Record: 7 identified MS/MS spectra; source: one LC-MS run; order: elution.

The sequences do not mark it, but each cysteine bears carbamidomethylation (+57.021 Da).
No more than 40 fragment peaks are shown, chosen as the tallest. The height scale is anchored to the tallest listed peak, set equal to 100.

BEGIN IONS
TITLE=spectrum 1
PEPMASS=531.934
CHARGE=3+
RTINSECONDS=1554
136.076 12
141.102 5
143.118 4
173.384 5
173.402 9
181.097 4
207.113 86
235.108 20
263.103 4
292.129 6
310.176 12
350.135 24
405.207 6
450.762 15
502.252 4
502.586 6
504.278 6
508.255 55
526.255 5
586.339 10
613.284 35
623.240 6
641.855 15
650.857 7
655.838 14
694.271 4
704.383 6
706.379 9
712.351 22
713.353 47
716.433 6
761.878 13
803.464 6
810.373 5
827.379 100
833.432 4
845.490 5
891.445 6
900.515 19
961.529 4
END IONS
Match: APDGSEHPSSLELVR
Probability: 90%
Peak assignments: 716.433 y6; 803.464 y7; 900.515 y8; 450.762 y8 2+; 655.838 y12 2+; 713.353 y13 2+; 761.878 y14 2+; 508.255 y14 3+; 141.102 a2; 526.255 p-NH3 3+; 623.240 int PDGSEH

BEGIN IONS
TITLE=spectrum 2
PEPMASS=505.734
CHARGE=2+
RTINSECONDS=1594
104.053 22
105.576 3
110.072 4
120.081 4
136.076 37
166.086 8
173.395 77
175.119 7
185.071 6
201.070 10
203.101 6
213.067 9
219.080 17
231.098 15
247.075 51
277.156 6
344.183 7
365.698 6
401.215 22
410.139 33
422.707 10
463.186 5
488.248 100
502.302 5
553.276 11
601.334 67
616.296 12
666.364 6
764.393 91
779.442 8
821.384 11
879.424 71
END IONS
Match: MDYLSPER
Probability: 99%
Peak assignments: 175.119 y1; 401.215 y3; 488.248 y4; 601.334 y5; 764.393 y6; 879.424 y7; 247.075 b2; 410.139 b3; 219.080 a2; 277.156 int YL; 104.053 immonium M; 136.076 immonium Y

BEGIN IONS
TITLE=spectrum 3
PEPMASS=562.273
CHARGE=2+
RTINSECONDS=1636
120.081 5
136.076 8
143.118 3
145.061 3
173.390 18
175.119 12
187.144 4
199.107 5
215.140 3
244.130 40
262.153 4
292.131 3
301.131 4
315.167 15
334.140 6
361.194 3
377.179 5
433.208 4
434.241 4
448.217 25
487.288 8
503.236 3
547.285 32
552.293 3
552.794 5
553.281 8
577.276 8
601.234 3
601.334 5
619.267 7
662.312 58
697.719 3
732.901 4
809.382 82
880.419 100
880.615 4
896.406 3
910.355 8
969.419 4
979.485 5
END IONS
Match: SGVAFDVASDR
Probability: 99%
Peak assignments: 175.119 y1; 377.179 y3; 448.217 y4; 547.285 y5; 662.312 y6; 809.382 y7; 880.419 y8; 979.485 y9; 145.061 b2; 244.130 b3; 315.167 b4; 334.140 int AFD; 433.208 int VAFD; 120.081 immonium F

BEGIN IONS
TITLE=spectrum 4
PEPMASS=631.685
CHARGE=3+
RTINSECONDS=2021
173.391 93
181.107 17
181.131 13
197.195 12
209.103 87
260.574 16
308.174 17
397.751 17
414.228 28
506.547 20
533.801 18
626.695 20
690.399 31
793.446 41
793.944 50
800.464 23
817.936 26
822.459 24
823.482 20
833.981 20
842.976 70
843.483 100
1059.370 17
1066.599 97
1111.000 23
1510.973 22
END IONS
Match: AHVTAPLHPFTFASVGIK
Probability: 90%
Peak assignments: 822.459 y8; 1066.599 y10; 533.801 y10 2+; 793.446 y15 2+; 842.976 y16 2+; 209.103 b2; 308.174 b3; 690.399 b7; 414.228 b8 2+; 833.981 y16-H2O 2+; 181.107 a2; 793.944 y15 2+ M+1; 843.483 y16 2+ M+1

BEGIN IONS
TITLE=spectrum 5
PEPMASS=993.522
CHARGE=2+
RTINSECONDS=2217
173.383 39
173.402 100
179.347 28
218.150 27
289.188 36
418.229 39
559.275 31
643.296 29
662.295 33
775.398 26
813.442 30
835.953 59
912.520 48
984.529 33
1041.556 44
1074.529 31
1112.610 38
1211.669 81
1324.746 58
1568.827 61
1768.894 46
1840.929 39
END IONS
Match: LSDRELVVEAVIEDEAAK
Probability: 99%
Peak assignments: 218.150 y2; 289.188 y3; 418.229 y4; 662.295 y6; 775.398 y7; 1074.529 y10; 835.953 y15 2+; 813.442 b7; 912.520 b8; 1041.556 b9; 1112.610 b10; 1211.669 b11; 1324.746 b12; 1568.827 b14; 1768.894 b16; 984.529 p-H2O 2+

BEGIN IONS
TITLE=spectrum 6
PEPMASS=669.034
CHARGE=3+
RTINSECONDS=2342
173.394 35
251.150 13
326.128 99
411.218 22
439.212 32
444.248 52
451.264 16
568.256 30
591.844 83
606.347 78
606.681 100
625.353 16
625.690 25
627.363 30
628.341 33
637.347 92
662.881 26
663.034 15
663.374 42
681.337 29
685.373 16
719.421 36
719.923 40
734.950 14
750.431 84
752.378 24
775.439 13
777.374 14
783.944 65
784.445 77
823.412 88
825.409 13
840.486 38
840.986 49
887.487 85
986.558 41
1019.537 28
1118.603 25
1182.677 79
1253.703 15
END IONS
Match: MGHIELAAPVVHIWYLR
Probability: 99%
Peak assignments: 451.264 y3; 637.347 y4; 750.431 y5; 887.487 y6; 444.248 y6 2+; 986.558 y7; 1182.677 y9; 591.844 y9 2+; 627.363 y10 2+; 662.881 y11 2+; 719.421 y12 2+; 783.944 y13 2+; 840.486 y14 2+; 606.347 y15 3+; 625.353 y16 3+; 326.128 b3; 439.212 b4; 568.256 b5; 681.337 b6; 752.378 b7; 823.412 b8; 1019.537 b10; 1118.603 b11; 628.341 b12 2+; 775.439 y13-NH3 2+; 411.218 a4; 663.034 p-H2O 3+; 251.150 int HI; 606.681 y15 3+ M+1; 625.690 y16 3+ M+1; 719.923 y12 2+ M+1; 784.445 y13 2+ M+1; 840.986 y14 2+ M+1

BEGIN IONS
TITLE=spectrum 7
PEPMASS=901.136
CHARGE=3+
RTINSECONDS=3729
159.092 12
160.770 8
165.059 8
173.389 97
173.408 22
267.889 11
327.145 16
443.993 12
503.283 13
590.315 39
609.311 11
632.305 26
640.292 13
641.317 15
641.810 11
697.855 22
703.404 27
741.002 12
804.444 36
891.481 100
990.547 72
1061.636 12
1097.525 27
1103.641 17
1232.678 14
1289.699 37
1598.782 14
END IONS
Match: ASWPDEQVALTTIGELVSTISDLGAK
Probability: 90%
Peak assignments: 503.283 y5; 590.315 y6; 703.404 y7; 804.444 y8; 891.481 y9; 990.547 y10; 1103.641 y11; 1232.678 y12; 1289.699 y13; 1097.525 b10; 1598.782 b15; 327.145 b3-H2O; 640.292 int PDEQVA; 159.092 immonium W

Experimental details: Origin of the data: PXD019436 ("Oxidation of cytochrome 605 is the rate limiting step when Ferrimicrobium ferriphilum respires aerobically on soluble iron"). The analysed material came from Ferrimicrobium acidiphilum DSM 19497. The sample was digested using trypsin. Which instrument and fragmentation? Orbitrap Fusion and HCD.